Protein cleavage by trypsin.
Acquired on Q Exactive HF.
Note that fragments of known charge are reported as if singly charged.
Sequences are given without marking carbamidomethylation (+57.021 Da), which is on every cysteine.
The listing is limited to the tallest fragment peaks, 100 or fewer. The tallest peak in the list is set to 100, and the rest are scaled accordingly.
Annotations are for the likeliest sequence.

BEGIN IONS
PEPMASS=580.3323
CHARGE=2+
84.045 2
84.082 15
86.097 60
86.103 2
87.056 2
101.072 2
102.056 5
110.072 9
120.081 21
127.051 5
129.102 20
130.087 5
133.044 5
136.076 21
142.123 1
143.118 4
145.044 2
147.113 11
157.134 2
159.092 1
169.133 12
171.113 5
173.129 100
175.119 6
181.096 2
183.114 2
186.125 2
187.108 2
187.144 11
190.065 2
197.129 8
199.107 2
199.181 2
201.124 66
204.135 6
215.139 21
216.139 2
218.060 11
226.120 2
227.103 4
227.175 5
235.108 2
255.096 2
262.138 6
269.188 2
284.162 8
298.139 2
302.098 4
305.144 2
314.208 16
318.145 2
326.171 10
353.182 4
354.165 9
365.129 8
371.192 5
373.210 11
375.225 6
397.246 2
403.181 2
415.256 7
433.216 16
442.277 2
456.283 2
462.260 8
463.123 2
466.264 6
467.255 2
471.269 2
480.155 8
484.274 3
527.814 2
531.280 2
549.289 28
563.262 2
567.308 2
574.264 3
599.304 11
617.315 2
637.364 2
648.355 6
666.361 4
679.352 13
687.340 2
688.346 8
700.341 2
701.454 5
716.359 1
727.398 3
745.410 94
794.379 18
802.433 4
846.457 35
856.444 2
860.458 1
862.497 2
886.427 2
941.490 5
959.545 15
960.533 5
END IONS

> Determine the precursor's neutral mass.
1158.650 Da, i.e. (m/z − 1.00728) × 2.

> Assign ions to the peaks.
y1 147.113 | y2 262.138 | y3 375.225 | y4 462.260 | y5 549.289 | y6 648.355 | y7 745.410 | y7++ 373.210 | y8 846.457 | y9 959.545 | b2 201.124 | b3 314.208 | b4 415.256 | y1-H2O 129.102 | y1-NH3 130.087 | y5-H2O 531.280 | y7-H2O 727.398 | y9-H2O++ 471.269 | y10-H2O++ 527.814 | b2-H2O 183.114 | b4-H2O 397.246 | a2 173.129 | int PV-CO 169.133 | int TP-CO 171.113 | int TP-H2O 181.096 | int VS 187.108 | int LT-CO 187.144 | int PV 197.129 | int TP 199.107 | int LL-CO 199.181 | int LT 215.139 | int LL 227.175 | int PVS 284.162 | int PVSS 371.192 | int SSLD 403.181 | int PVSSL 484.274 | int PVSSLD 599.304 | immonium K-NH3 84.082 | immonium L/I 86.097

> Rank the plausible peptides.
  SLLTPVSSLDK (confident)

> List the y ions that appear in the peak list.
y1, y2, y3, y4, y5, y6, y7, y8 and y9.

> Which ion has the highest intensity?
The m/z 173.129 peak is a2, meaning the first 2 residues (SL), charge 1+, minus CO.

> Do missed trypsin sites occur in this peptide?
None were missed.

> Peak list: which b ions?
b2, b3 and b4.